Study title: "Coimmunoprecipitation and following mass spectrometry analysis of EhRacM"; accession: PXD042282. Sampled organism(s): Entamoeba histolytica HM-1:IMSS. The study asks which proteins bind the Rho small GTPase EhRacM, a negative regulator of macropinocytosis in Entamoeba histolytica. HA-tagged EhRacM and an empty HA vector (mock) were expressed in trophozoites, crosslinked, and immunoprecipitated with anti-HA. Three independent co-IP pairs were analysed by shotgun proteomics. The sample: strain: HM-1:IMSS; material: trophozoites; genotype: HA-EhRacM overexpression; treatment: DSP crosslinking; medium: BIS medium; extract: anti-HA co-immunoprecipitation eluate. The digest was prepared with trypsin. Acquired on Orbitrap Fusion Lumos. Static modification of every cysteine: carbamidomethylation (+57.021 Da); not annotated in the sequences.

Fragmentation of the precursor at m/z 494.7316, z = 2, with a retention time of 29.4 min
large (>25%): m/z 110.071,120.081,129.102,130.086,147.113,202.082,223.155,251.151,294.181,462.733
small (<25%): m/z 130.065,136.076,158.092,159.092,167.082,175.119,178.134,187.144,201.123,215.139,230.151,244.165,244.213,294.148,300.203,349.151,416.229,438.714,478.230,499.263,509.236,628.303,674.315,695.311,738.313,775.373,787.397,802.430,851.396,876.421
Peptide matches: {"HIEEWM(+15.99)K": 0.99}
PTMs: oxidation on M6 | Mass error: +0.2 ppm | Intensity explained: 58% | Bond coverage: 5 of 6 | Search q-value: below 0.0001 | Observed mass: 987.449 Da | Order not shown by the fragments: none
Fragment matches: 110.071 (immonium H), 129.102 (y1-H2O), 130.086 (y1-NH3), 147.113 (y1), 159.092 (immonium W), 223.155 (a2), 230.151 (y2-CH4SO), 251.151 (b2), 294.148 (y2), 416.229 (y3-CH4SO), 462.733 (precursor-CH4SO^2+), 509.236 (b4), 674.315 (y5-CH4SO), 695.311 (b5), 738.313 (y5), 787.397 (y6-CH4SO), 851.396 (y6)